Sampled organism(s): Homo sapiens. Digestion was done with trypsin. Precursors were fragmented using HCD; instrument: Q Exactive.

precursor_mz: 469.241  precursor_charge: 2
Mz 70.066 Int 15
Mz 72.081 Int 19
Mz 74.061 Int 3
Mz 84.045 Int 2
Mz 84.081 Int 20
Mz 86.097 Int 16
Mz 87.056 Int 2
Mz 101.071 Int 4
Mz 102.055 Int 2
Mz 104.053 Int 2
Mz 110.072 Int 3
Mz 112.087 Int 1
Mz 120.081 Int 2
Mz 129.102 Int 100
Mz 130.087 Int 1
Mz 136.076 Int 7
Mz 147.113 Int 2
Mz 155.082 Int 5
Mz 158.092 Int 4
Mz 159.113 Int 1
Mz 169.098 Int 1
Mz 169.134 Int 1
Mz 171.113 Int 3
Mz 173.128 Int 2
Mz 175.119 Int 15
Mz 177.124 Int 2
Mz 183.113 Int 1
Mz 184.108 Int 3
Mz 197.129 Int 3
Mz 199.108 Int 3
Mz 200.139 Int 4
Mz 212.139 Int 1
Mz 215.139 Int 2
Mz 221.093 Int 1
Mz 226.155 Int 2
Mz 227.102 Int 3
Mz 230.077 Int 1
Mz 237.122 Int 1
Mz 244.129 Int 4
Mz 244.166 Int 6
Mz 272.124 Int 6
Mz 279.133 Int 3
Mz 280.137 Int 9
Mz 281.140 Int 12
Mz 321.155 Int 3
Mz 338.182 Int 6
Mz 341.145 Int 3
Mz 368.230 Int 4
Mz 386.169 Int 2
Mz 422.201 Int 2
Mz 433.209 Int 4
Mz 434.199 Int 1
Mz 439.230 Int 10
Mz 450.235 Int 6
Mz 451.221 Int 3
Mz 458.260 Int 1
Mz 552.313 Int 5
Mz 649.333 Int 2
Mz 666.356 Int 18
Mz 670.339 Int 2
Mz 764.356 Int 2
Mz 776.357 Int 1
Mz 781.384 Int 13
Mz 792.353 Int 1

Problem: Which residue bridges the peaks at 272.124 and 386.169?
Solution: The peaks are 114.045 apart, matching asparagine (N) with residue mass 114.043.

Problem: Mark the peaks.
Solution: y1 +R (175.119), y2 +Y (338.182), y3 +T (439.230), y4 +L (552.313), y5 +N (666.356), y6 +D (781.384), b2 +[+57.0215]-VD (272.124), b3 +N (386.169), y1-NH3 (158.092), y2-NH3 (321.155), y3-NH3 (422.201), y5-NH3 (649.333), y6-NH3 (764.356), a1 (129.102), a2 (244.129), LT-H2O internal (197.129), LT internal (215.139), DN internal (230.077), V immonium (72.081), T immonium (74.061), L/I immonium (86.097), N immonium (87.056), R-NH3 immonium (112.087), Y immonium (136.076)

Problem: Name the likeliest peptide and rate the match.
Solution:
- [+57.0215]-VDNLTYR, probability 0.85

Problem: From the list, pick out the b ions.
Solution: b2 and b3.

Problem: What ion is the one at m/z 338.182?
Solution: The m/z 338.182 peak is y2, meaning the last 2 residues (YR), charge 1+.

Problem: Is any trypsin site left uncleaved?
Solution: Missed sites: 0.

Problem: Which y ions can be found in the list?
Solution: y1, y2, y3, y4, y5 and y6.